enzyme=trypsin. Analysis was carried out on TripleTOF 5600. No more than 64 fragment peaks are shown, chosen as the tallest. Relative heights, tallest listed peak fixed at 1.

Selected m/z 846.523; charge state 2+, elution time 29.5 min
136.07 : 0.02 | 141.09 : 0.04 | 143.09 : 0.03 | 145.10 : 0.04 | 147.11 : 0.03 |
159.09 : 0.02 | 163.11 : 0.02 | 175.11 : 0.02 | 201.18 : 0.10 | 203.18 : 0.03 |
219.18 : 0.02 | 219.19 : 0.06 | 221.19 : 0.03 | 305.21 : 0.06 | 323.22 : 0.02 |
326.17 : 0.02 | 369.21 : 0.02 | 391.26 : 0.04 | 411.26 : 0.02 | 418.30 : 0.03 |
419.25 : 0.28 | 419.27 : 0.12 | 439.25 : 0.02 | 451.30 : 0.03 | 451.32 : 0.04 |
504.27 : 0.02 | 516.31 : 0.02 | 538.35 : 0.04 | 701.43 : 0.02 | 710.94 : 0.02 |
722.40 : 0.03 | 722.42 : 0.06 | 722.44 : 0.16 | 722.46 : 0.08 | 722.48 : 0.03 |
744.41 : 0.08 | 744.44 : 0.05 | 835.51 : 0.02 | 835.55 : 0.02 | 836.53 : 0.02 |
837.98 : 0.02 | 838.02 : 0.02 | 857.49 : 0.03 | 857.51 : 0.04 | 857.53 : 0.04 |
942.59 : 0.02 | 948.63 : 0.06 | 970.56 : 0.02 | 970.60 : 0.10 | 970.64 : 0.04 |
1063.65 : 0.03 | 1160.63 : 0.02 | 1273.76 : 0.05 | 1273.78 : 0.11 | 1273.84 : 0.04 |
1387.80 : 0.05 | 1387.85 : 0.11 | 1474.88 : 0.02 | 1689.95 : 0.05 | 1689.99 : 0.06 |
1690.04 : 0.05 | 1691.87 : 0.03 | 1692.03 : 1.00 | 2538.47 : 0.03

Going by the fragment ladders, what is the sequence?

The neutral mass calculated from the precursor m/z 846.523 and charge 2+ is 1691.031 Da.

y series (read from the C-terminus; start 19.018, water plus a proton):
y1 451.32: +432.30 = K(+304.21)
y2 538.35: +87.03 = S
y4 722.44: +184.09 = maybe P + S; order not shown
y5 835.51: +113.07 = L/I
y 1273.76: +438.25 = a stretch that the mass alone does not identify
End of the y ladder to MH+: 418.28 = N with the terminal +304.21

In the b series, reading runs from the N-terminus and begins at a proton (1.007):
b1 419.25: +418.24 = N with the terminal +304.21
b2 516.31: +97.06 = P
b4 744.41: +228.10 = maybe D + L/I, or E + V, or M + P, or N + N; order not shown
b5 857.51: +113.10 = L/I
b6 970.60: +113.09 = L/I

From these steps alone: [iTRAQ8plex]-NP<228.10>LL<184.09>SK[iTRAQ8plex]. L stands for leucine or isoleucine, which have the same mass.

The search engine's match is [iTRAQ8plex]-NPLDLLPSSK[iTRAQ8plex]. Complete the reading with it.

Gap 228.10 -> LD (228.111)
Gap 184.09 -> PS (184.085)
The peptide's calculated mass is 1691.008 Da.

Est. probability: 0.99
Explained peaks: 451.32 = y1 | 538.35 = y2 | 722.44 = y4 | 835.51 = y5 | 948.63 = y6 | 1063.65 = y7 | 1273.76 = y9 | 419.25 = b1 | 516.31 = b2 | 744.41 = b4 | 857.51 = b5 | 970.60 = b6 | 391.26 = a1 | 942.59 = a6 | 838.02 = p-NH3²⁺ | 1692.03 = p | 326.17 = PLD internal | 411.26 = LLPS internal